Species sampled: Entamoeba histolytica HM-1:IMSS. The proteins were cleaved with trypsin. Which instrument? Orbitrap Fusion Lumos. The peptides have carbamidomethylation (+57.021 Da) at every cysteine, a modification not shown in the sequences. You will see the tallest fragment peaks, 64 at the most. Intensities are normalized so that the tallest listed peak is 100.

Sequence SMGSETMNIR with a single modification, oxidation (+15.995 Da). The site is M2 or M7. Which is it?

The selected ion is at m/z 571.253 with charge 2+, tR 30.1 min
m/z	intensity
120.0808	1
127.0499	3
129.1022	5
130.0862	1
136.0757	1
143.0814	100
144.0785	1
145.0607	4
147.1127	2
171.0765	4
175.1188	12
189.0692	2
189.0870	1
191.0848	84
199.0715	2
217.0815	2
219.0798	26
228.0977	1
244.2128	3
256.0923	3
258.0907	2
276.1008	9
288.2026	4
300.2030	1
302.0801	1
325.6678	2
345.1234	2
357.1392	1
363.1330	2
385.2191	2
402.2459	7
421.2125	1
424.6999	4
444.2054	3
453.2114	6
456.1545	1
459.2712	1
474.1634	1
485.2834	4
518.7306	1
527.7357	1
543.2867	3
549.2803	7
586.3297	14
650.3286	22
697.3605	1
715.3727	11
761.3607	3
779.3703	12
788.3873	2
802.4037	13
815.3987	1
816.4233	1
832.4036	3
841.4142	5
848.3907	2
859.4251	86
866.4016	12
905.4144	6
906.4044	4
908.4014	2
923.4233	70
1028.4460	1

The site is M7, that is, SMGSETM[+15.9949]NIR. Compatible with b(2) at 219.0798, y(5) at 650.3286 and y(8) at 923.4233: M7. Not compatible: M2.

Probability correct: 0.99
Peak labels: 175.1188 is y(1), 288.2026 is y(2), 402.2459 is y(3), 549.2803 is y(4), 650.3286 is y(5), 325.6678 is y(5)^2, 779.3703 is y(6), 866.4016 is y(7), 923.4233 is y(8), 527.7357 is y(9)^2, 219.0798 is b(2), 276.1008 is b(3), 363.1330 is b(4), 385.2191 is y(3)-NH3, 485.2834 is y(4)-CH4SO, 586.3297 is y(5)-CH4SO, 715.3727 is y(6)-CH4SO, 761.3607 is y(6)-H2O, 802.4037 is y(7)-CH4SO, 848.3907 is y(7)-H2O, 424.6999 is y(7)-H2O^2, 859.4251 is y(8)-CH4SO, 905.4144 is y(8)-H2O, 906.4044 is y(8)-NH3, 453.2114 is y(8)-H2O^2, 518.7306 is y(9)-H2O^2, 258.0907 is b(3)-H2O, 345.1234 is b(4)-H2O, 474.1634 is b(5)-H2O, 191.0848 is a(2), 127.0499 is GS-H2O internal, 145.0607 is GS internal, 189.0692 is MG internal, 189.0870 is SE-CO internal, 199.0715 is SE-H2O internal, 217.0815 is SE internal